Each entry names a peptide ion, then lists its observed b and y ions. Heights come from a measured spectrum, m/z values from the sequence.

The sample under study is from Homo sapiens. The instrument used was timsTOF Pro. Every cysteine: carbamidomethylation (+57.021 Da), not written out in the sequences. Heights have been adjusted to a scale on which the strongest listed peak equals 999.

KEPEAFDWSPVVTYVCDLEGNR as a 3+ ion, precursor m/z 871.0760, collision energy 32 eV
346.183(813) "y3"
432.187(457) "y7^2+"
475.226(271) "y4"
481.722(440) "y8^2+"
484.240(76) "b4"
502.230(432) "b8^2+"
545.746(364) "b9^2+"
555.277(212) "b5"
563.253(220) "y9^2+"
588.310(195) "y5"
594.272(339) "b10^2+"
613.777(830) "y10^2+"
643.806(279) "b11^2+"
663.311(330) "y11^2+"
693.340(313) "b12^2+"
702.346(229) "b6"
703.337(643) "y6"
743.864(76) "b13^2+"
761.372(330) "y13^2+"
825.396(491) "b14^2+"
863.368(525) "y7"
874.930(271) "b15^2+"
962.436(999) "y8"
1003.452(76) "b8"
1090.484(500) "b9"
1125.499(169) "y9"
1177.542(305) "y20^2+"
1219.054(440) "b21^2+"
1226.547(440) "y10"
1286.605(406) "b11"
1325.615(178) "y11"
1385.674(254) "b12"
1486.721(152) "b13"
1649.785(178) "b14"

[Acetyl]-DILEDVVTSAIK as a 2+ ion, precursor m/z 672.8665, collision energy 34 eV
260.197(759) "y2"
717.451(999) "y7"
832.477(433) "y8"
927.467(626) "b8"
1085.536(385) "b10"
1198.620(301) "b11"

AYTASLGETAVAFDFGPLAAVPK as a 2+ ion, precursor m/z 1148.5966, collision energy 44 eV
343.234(948) "y3"
607.309(728) "b6"
752.466(593) "y8"
894.420(372) "b9"
965.457(610) "b10"
1014.562(999) "y10"
1064.526(152) "b11"
1232.667(660) "y12"
1282.631(813) "b13"
1402.773(830) "y14"
1503.821(372) "y15"
1544.727(152) "b15"

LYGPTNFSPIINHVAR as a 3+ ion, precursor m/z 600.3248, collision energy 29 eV
277.155(322) "b2"
345.224(209) "y3"
355.209(361) "y6^2+"
460.277(508) "y8^2+"
482.283(203) "y4"
503.793(999) "y9^2+"
596.326(356) "y5"
646.320(124) "b6"
684.873(418) "y12^2+"
709.410(265) "y6"
733.399(243) "y13^2+"
761.910(231) "y14^2+"
822.494(215) "y7"
919.547(203) "y8"
1006.579(277) "y9"
1090.557(367) "b10"
1153.648(51) "y10"
1267.691(130) "y11"
1368.738(181) "y12"

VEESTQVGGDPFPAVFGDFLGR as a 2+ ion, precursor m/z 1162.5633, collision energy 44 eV
345.224(999) "y3"
358.161(255) "b3"
445.193(112) "b4"
492.293(326) "y4"
546.241(235) "b5"
607.320(560) "y5"
664.341(632) "y6"
674.299(846) "b6"
773.368(235) "b7"
811.410(296) "y7"
830.389(438) "b8"
887.411(285) "b9"
910.478(377) "y8"
1002.437(92) "b10"
1078.568(449) "y10"
1225.636(194) "y11"
1246.559(265) "b12"
1322.689(449) "y12"
1414.649(642) "b14"
1437.716(214) "y13"
1494.738(428) "y14"
1551.759(408) "y15"
1650.828(703) "y16"
1660.785(306) "b16"

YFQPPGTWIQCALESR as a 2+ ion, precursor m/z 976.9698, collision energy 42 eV
311.139(938) "b2"
439.198(652) "b3"
791.372(999) "b7"
863.404(673) "y7"
976.488(877) "y8"
977.452(754) "b8"
1162.567(652) "y9"
1320.636(204) "y11"
1417.689(510) "y12"
1514.742(714) "y13"

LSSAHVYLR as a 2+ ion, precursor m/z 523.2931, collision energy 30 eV
451.266(767) "y3"
496.251(135) "b5"
550.335(999) "y4"
595.320(232) "b6"
687.394(709) "y5"
758.383(297) "b7"
758.431(683) "y6"
845.463(522) "y7"
932.495(586) "y8"

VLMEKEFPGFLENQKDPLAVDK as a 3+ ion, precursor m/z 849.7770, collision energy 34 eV
262.140(999) "y2"
361.208(687) "y3"
432.245(532) "y4"
473.243(367) "b4"
564.306(568) "y10^2+"
601.338(293) "b5"
628.828(458) "y11^2+"
642.382(660) "y6"
730.380(275) "b6"
757.409(183) "y7"
835.941(321) "y15^2+"
877.449(440) "b7"
885.504(92) "y8"
909.475(605) "y16^2+"
953.474(623) "b16^2+"
973.997(367) "y17^2+"
974.502(174) "b8"
1013.563(330) "y9"
1031.523(348) "b9"
1038.044(816) "y18^2+"
1094.061(376) "b19^2+"
1102.565(486) "y19^2+"
1127.605(358) "y10"
1143.596(632) "b20^2+"
1168.086(431) "y20^2+"
1178.591(385) "b10"
1201.109(302) "b21^2+"
1291.676(220) "b11"
1369.732(101) "y12"
1420.718(211) "b12"